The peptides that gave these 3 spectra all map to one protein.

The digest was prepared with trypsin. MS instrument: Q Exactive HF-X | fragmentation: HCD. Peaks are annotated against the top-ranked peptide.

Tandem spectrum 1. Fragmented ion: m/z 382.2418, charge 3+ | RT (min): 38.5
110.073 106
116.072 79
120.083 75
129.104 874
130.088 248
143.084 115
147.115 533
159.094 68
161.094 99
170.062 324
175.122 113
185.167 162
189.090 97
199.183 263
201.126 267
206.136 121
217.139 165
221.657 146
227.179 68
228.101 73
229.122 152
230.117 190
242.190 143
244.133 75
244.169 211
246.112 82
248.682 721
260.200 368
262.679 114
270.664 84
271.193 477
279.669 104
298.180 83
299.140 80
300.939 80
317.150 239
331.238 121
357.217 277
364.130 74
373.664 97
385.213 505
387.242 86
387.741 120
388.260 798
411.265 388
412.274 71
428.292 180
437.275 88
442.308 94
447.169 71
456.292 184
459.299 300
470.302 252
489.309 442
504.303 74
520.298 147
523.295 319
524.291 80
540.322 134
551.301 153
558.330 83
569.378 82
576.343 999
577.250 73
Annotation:
129.104  y1-H2O
130.088  y1-NH3
147.115  y1
228.101  int STG-H2O
230.117  int TGA
242.190  b2
246.112  int STG
260.200  y2
279.669  y6-H2O^2+
317.150  int STGA
331.238  y3
357.217  b3
388.260  y4
442.308  a4
470.302  b4
489.309  y5
558.330  y6-H2O
569.378  b5
576.343  y6
ID: IKDLVSTGALK (prob. 99%)

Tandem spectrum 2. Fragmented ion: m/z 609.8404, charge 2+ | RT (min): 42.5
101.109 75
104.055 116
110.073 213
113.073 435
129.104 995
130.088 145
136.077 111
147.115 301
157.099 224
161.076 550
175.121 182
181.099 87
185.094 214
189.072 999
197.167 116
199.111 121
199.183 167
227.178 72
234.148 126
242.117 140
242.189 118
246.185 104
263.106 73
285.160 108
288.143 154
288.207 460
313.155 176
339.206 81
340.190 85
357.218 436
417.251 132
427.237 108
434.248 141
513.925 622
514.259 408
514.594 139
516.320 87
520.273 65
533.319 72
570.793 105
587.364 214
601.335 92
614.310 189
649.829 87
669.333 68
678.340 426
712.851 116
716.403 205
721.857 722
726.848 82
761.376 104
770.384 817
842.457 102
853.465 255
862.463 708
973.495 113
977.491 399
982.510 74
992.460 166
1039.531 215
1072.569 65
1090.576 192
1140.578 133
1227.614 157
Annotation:
101.109  a1
104.055  imm M
129.104  y1-H2O
130.088  y1-NH3
147.115  y1
242.189  b2
246.185  y2
339.206  b3-H2O
340.190  b3-NH3
357.218  b3
434.248  y4
533.319  y5
669.333  b6-NH3
842.457  b8
862.463  y8
973.495  b9
977.491  y9
1072.569  b10
1090.576  y10
ID: KLDPTMVGMVK (prob. 99%)
Probable co-eluting peptide: GMVPSGASTGEHEAVELR (3+), giving y1 175.121, b2 189.072, b3 288.143, y2 288.207, y3 417.251, y4 516.320, y6 716.403, y7 853.465, y8 982.510, y9 1039.531, y10 1140.578, y11 1227.614

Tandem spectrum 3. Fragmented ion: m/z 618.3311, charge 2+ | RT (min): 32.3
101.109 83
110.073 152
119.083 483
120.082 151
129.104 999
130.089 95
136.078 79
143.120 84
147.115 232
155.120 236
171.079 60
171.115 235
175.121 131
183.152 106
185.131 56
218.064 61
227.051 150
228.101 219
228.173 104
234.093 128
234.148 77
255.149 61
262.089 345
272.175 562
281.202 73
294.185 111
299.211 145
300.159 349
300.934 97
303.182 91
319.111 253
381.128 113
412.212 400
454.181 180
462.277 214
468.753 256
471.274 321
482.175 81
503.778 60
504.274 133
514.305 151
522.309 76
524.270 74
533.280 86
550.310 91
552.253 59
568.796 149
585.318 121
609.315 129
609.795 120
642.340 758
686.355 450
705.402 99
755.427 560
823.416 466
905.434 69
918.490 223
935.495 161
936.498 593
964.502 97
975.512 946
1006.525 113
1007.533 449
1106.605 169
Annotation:
110.073  imm H
143.120  a2
171.115  b2
175.121  y1
255.149  y2-NH3
272.175  y2
300.159  b3
412.212  y7^2+
468.753  y8^2+
514.305  y4
522.309  a5
524.270  y9-H2O^2+
533.280  y9^2+
550.310  b5
568.796  y10^2+
686.355  y6
823.416  y7
918.490  y8-H2O
936.498  y8
ID: VAEIHGDIEPR (prob. 99%)

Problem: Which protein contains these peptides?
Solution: DEAD-box ATP-dependent RNA helicase CshB (cshB, A0AB35FYJ9, Leuconostoc gelidum).

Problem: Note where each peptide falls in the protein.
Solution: IKDLVSTGALK (138-148), VAEIHGDIEPR (274-284), KLDPTMVGMVK (397-407).

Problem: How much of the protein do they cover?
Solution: Coverage: 33 of 454 residues, 7%.